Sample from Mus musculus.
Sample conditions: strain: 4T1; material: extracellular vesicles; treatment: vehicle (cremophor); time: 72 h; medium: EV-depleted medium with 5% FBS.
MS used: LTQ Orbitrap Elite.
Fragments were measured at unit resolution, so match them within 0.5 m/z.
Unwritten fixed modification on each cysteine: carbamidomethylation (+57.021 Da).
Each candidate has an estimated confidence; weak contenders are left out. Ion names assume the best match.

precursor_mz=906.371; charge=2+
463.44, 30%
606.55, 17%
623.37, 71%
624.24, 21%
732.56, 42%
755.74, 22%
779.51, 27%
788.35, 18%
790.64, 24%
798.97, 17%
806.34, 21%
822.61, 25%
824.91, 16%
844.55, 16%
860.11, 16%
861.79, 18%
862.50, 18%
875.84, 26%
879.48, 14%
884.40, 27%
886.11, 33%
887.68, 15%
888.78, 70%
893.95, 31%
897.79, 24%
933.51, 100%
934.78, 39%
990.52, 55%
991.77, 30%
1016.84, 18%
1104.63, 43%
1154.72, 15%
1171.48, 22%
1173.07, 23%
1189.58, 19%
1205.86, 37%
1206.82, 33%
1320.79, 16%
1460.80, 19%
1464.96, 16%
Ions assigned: 463.44 is y3, 623.37 is y4, 624.24 is y4 M+1, 779.51 is y6, 790.64 is y14^2, 822.61 is b7, 862.50 is b8-17, 879.48 is b8, 897.79 is prec-18^2, 933.51 is y8, 990.52 is y9, 1104.63 is y10, 1189.58 is b12, 1205.86 is y11, 1206.82 is y11 M+1, 1320.79 is y12, 1460.80 is b14-17
Sequence: MTVCDTNGPGGVCQCR
Estimated probability: 99%
Alternative assignments: n/a
Modifications: only the fixed ones
Chemical formula: C68H114N24O26S4
Monoisotopic mass: 1810.7219 Da
Explained intensity: 50%
Bond coverage: 9 of 15
Source protein: Tumor-associated calcium signal transducer 2 (Tacstd2, Q8BGV3)
Species: Mus musculus
Measured neutral mass: 1810.727 Da
Order taken from the database: M1-T2, V3-C4, P9-G10, G11-V12, Q14-R16